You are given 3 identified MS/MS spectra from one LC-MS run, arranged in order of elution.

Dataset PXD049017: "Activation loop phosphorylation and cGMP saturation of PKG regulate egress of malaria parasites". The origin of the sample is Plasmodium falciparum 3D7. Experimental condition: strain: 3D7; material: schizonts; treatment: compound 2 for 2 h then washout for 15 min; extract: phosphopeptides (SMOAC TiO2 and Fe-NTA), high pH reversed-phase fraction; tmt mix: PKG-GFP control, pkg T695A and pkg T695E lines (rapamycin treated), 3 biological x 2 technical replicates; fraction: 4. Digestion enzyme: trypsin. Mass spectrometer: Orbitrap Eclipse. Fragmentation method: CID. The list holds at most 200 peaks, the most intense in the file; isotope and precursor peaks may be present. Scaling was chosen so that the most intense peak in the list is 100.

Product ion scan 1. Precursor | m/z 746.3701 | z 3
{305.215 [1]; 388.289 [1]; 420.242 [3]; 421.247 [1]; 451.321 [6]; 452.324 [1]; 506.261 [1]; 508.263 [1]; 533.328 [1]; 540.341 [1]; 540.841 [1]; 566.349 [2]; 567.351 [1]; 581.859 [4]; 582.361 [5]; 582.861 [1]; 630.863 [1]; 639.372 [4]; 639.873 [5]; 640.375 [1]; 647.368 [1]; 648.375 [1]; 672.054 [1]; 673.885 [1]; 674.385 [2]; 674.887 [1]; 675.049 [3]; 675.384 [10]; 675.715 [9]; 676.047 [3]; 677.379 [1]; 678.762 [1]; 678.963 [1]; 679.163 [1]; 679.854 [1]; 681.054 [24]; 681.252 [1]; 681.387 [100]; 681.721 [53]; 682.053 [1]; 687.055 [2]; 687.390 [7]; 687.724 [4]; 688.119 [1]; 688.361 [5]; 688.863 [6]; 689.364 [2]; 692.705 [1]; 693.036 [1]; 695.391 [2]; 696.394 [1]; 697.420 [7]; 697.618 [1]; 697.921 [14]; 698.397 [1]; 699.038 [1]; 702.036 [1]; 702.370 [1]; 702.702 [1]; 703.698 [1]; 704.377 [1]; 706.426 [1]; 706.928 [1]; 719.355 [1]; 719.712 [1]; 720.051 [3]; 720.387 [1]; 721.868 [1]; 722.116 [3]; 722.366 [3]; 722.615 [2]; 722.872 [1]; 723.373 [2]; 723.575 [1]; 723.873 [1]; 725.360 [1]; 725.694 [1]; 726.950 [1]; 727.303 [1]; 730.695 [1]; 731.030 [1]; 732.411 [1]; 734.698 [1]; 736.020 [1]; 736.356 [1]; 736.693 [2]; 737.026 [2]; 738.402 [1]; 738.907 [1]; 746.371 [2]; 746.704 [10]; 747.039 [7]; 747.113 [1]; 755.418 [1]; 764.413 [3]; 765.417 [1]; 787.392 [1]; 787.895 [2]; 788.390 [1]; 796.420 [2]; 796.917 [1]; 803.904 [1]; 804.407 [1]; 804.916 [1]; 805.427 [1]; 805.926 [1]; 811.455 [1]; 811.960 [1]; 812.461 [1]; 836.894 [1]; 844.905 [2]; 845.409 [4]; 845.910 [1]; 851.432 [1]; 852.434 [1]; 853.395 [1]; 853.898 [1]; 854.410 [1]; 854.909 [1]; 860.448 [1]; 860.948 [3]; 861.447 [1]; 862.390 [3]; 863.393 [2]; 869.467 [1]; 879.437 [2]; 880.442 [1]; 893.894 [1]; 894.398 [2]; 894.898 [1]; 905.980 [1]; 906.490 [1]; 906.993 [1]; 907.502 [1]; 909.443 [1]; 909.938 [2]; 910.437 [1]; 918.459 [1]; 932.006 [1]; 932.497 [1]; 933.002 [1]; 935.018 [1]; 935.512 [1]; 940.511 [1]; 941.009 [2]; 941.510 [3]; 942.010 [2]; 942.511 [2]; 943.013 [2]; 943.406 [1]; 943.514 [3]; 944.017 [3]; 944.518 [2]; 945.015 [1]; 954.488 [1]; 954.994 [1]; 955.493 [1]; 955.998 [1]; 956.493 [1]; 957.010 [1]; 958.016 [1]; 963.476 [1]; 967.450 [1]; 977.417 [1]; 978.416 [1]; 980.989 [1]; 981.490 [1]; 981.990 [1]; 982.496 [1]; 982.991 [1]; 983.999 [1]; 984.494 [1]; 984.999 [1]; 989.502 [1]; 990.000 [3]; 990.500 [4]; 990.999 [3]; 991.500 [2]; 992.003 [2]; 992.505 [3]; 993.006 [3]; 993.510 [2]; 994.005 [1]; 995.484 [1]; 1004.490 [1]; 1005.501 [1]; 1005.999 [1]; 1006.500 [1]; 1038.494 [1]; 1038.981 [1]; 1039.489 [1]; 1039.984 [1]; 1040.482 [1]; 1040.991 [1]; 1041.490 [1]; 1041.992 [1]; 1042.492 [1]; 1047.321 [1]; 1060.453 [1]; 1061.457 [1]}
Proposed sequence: [TMTpro]-DINK[TMTpro]T[Phospho]DS[Phospho]EDK[TMTpro]
Confidence: probable, 90%
Precursor mass error: +1.7 ppm
Order taken from the database: none
Peaks accounted for: 451.321 -> y1+ | 688.863 -> b6++ isotope | 582.361 -> b5-H3PO4++ isotope | 688.361 -> b6++ | 639.873 -> b6-H3PO4++ isotope | 581.859 -> b5-H3PO4++ | 639.372 -> b6-H3PO4++ | 862.390 -> y4+ | 420.242 -> b1+ | 764.413 -> y4-H3PO4+ | 746.371 -> precursor+++ | 844.905 -> b9-H3PO4++ | 863.393 -> y4+ isotope | 695.391 -> y3+ | 787.895 -> b8-H3PO4++ isotope | 689.364 -> b6++ 2nd isotope | 879.437 -> y5-H3PO4+ | 566.349 -> y2+ | 765.417 -> y4-H3PO4+ isotope | 640.375 -> b6-H3PO4++ 2nd isotope | 880.442 -> y5-H3PO4+ isotope | 540.841 -> b4++ isotope | 540.341 -> b4++ | 452.324 -> y1+ isotope | 787.392 -> b8-H3PO4++ | 582.861 -> b5-H3PO4++ 2nd isotope | 977.417 -> y5+ | 860.448 -> y9-H3PO4++ | 696.394 -> y3+ isotope | 647.368 -> b3+ | 978.416 -> y5+ isotope | 421.247 -> b1+ isotope | 533.328 -> b2+ | 305.215 -> cleaved tag | 567.351 -> y2+ isotope | 804.407 -> y8-H3PO4++ isotope | 909.443 -> y9++ | 788.390 -> b8-H3PO4++ 2nd isotope | 1060.453 -> y6-H3PO4+ | 893.894 -> b9++ | 677.379 -> y3-H2O+ | 803.904 -> y8-H3PO4++ | 679.854 -> b6-NH3++

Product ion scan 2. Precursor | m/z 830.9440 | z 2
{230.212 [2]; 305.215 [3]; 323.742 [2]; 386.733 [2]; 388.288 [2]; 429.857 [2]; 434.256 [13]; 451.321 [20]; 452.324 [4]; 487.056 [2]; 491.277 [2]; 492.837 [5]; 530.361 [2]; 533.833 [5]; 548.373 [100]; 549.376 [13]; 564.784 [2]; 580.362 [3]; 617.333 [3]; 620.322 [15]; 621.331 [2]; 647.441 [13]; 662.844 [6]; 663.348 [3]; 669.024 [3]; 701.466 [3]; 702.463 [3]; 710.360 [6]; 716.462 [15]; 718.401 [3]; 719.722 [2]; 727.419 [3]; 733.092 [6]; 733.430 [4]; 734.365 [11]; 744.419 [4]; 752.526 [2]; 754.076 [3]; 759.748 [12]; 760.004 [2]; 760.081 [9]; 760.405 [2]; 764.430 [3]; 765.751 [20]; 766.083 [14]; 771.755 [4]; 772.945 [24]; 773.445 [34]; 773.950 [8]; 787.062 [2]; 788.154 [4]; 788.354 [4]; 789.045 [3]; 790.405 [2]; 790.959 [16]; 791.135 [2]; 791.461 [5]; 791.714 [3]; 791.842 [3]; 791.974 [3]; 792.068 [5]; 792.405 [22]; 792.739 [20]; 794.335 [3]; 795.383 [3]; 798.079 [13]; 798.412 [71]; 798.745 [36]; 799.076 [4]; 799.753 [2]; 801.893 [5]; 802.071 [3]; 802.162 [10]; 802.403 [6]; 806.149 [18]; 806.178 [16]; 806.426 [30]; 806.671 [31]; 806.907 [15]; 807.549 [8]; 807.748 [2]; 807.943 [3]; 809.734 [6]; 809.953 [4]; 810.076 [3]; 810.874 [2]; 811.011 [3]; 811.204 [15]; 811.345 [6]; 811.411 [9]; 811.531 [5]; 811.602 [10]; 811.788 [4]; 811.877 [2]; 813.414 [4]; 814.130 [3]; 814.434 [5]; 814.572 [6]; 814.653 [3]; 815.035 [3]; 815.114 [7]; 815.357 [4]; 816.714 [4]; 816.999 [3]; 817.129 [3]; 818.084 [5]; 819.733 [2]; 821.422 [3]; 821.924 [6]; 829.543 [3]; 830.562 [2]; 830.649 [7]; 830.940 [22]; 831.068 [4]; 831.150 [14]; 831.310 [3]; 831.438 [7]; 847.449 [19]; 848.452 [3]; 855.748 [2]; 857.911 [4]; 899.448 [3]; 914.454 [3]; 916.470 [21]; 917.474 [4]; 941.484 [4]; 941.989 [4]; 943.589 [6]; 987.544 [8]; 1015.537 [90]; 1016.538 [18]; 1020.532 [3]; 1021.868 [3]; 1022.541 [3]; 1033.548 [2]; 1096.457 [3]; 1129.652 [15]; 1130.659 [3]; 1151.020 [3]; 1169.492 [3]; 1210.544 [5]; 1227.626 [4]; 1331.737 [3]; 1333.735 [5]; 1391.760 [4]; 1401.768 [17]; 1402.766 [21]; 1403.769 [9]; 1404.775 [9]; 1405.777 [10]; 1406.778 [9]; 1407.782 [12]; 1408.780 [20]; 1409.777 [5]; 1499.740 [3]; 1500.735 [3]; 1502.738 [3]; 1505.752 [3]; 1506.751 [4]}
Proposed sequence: [TMTpro]-EGENLS[Phospho]VPK[TMTpro]
Confidence: secure, 99%
Precursor mass error: +0.3 ppm
Order taken from the database: none
Peaks accounted for: 548.373 -> y2+ | 1015.537 -> b7-H3PO4+ | 830.940 -> precursor++ | 916.470 -> b6-H3PO4+ | 451.321 -> y1+ | 847.449 -> b5+ | 1016.538 -> b7-H3PO4+ isotope | 620.322 -> b3+ | 716.462 -> y4-H3PO4+ | 1129.652 -> y8-H3PO4+ | 434.256 -> b1+ | 647.441 -> y3+ | 549.376 -> y2+ isotope | 734.365 -> b4+ | 943.589 -> y6-H3PO4+ | 814.434 -> y4+ | 1227.626 -> y8+ | 917.474 -> b6-H3PO4+ isotope | 452.324 -> y1+ isotope | 848.452 -> b5+ isotope | 305.215 -> cleaved tag | 1130.659 -> y8-H3PO4+ isotope | 491.277 -> b2+ | 530.361 -> y2-H2O+

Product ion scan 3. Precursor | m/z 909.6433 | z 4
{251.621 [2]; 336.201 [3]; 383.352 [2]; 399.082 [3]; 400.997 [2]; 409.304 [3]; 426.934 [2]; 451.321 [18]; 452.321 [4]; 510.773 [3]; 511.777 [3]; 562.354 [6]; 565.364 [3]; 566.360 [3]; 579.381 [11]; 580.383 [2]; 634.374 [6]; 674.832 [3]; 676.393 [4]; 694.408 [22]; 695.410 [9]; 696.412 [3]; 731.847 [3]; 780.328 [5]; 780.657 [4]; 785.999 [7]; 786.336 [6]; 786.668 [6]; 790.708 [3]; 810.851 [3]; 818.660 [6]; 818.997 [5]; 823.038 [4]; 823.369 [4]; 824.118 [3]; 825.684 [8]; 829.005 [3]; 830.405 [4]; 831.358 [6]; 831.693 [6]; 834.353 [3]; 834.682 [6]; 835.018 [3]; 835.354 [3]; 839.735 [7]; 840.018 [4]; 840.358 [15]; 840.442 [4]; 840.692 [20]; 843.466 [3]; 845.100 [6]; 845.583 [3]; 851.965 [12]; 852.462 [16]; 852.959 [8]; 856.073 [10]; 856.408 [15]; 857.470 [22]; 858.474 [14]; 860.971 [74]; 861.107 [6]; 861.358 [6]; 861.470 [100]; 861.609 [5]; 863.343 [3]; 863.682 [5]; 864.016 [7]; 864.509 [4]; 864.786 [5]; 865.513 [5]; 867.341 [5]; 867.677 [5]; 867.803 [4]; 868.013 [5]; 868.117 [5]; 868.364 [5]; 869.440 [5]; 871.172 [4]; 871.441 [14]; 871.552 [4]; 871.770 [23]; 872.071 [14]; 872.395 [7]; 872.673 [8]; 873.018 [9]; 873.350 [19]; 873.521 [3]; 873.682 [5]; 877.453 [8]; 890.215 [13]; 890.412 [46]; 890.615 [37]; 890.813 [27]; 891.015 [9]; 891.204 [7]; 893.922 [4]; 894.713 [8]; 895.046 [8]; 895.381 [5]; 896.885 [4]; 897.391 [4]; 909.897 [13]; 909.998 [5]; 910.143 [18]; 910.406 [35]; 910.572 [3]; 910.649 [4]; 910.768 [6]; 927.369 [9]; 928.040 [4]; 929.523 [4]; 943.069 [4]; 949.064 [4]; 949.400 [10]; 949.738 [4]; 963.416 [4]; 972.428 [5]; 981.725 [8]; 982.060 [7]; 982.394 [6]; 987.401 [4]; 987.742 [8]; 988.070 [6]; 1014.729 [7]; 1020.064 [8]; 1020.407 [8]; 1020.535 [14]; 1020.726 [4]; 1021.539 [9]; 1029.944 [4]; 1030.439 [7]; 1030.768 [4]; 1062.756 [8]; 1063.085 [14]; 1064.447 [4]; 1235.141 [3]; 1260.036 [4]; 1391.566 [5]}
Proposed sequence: [TMTpro]-GVY[Phospho]EDHLNDDHNNDDSNNYYYDQK[TMTpro]
Confidence: probable, 85%
Runners-up: other (outside chance, 15%)
Precursor mass error: +0.9 ppm
Order taken from the database: G1-H11, N12-Y19
Peaks accounted for: 857.470 -> y4+ | 694.408 -> y3+ | 451.321 -> y1+ | 840.358 -> b11++ | 858.474 -> y4+ isotope | 1020.535 -> y5+ | 579.381 -> y2+ | 695.410 -> y3+ isotope | 1021.539 -> y5+ isotope | 562.354 -> y2-NH3+ | 831.358 -> b11-H2O++ | 452.321 -> y1+ isotope | 676.393 -> y3-H2O+ | 840.442 -> y4-NH3+ | 696.412 -> y3+ 2nd isotope | 510.773 -> y5++ | 580.383 -> y2+ isotope